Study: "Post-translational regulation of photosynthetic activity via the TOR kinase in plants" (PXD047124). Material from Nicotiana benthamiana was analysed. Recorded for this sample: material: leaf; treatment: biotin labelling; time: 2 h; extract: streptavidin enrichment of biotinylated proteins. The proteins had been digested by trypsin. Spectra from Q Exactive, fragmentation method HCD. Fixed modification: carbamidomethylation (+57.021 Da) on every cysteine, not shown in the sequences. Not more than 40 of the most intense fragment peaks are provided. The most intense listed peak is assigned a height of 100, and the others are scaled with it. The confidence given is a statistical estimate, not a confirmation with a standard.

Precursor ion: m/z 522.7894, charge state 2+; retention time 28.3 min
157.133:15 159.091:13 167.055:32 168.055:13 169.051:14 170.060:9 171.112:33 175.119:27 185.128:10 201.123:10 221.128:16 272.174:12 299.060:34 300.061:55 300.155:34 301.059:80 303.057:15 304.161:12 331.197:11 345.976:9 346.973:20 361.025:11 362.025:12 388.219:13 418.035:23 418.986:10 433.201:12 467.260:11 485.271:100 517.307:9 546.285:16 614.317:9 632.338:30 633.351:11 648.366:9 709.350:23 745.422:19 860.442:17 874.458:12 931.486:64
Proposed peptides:
1) IGELFPGPSK: almost certain, 99%
Mods: none
Molecular formula: C49H77N11O14
Monoisotopic mass: 1043.5651 Da
Backbone bonds with an ion: 7 of 9
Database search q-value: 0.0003
Order not shown by the fragments: P8-K10
Fragment assignments: b2 171.112, b3 300.155, y3 331.197, y4 388.219, y5-H2O 467.260, y5 485.271, y6 632.338, y7 745.422, y8 874.458, y9 931.486